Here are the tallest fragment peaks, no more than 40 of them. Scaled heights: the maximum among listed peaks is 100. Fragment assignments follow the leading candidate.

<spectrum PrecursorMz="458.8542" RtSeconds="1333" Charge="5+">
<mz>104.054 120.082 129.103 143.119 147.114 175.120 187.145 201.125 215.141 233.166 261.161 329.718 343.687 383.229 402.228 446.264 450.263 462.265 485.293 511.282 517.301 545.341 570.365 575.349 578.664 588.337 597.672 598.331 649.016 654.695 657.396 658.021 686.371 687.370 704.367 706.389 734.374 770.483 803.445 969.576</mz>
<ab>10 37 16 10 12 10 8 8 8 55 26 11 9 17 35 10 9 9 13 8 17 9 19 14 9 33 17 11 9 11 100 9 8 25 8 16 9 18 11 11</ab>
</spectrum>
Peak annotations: {"y1 +R": 175.120, "y4 +LKE": 545.341, "y5^2 +I": 329.718, "y8 +PVD": 969.576, "y8^2": 485.293, "y15^3": 578.664, "y16^3 +G": 597.672, "y18^3 +GN": 654.695, "b2 +IT": 215.141, "a2": 187.145}
Candidates, best first:
1) ITNGNGGSHVRIDPVDILKER 90%
Modified residues: none
Monoisotopic mass: 2289.2189 Da
Precursor mass error: +6.8 ppm
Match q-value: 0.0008
Protein: SHOCT domain protein (DEACI_1590, A0A8S0Y357)
Protein's organism: Acididesulfobacillus acetoxydans

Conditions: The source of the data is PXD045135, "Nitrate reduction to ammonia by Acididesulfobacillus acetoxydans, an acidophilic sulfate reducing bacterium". Sample source (organism): Acididesulfobacillus acetoxydans. Proteolytic enzyme: trypsin. These are HCD spectra acquired on Orbitrap Exploris 480.